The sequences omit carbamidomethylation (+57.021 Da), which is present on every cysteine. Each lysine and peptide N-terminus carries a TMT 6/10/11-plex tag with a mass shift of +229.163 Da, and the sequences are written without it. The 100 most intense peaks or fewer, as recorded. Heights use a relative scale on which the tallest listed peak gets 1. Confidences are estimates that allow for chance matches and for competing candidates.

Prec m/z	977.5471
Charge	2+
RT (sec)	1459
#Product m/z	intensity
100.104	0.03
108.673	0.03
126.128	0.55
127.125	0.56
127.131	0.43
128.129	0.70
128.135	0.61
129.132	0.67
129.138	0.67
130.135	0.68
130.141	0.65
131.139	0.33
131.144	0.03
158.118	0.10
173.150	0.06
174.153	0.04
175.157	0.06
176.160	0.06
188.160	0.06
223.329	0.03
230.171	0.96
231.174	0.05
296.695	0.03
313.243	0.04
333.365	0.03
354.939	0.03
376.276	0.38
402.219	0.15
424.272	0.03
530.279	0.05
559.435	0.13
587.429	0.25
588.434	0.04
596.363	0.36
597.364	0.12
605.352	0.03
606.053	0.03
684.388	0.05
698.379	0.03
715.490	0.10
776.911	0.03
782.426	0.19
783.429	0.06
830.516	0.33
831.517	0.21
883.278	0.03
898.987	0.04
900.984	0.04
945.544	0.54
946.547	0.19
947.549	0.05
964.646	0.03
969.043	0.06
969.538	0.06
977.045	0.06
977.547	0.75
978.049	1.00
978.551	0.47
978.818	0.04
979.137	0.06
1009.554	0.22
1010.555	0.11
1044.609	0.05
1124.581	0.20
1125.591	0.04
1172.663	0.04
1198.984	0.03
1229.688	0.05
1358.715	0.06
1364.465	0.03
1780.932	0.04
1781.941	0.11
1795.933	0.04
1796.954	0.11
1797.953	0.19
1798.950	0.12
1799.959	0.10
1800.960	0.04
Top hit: KQDDVQGEGYK (confidence 99%)
Calculated mass: 1953.0776 Da | Explained intensity: 86% | Bonds covered: 9 of 10 | Protein match: Ankyrin 3, epithelial (Ank3, S4R2S8) | Location: 1960-1970 | Taxon: Mus musculus | Observed mass: 1953.080 Da | Residues whose order the peaks leave open: G9-Y10
Peak assignments:
tag reporter: 126.13
tag reporter: 127.13
tag reporter: 127.13
tag reporter: 128.13
tag reporter: 128.14
tag reporter: 129.13
tag reporter: 129.14
tag reporter: 130.14
tag reporter: 130.14
tag reporter: 131.14
tag reporter: 131.14
whole tag: 230.17
whole tag 13C: 231.17
y1: 376.28
a1: 559.44
b1: 587.43
b1 13C: 588.43
y3: 596.36
y3 13C: 597.36
b2: 715.49
y5: 782.43
y5 13C: 783.43
b3: 830.52
b3 13C: 831.52
b4: 945.54
b4 13C: 946.55
b4 13C2: 947.55
prec-17^2+: 969.04
prec-17^2+ 13C: 969.54
prec^2+: 977.55
prec^2+ 13C: 978.05
prec^2+ 13C2: 978.55
y7: 1009.55
y7 13C: 1010.56
b5: 1044.61
y8: 1124.58
y8 13C: 1125.59
b6: 1172.66
b7: 1229.69

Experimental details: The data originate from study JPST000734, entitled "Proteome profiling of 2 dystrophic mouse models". organism=Mus musculus. Recorded for this sample: strain: C57BL/6 background; material: tibialis anterior muscle; health: mixed: healthy and Duchenne muscular dystrophy models; time: 16 weeks of age; multiplexed genotypes: wild type, mdx, mdx52 (3 mice each); fraction: IEF fraction 56. The peptides come from proteins digested with trypsin. Note that the data were acquired on Q Exactive with HCD fragmentation.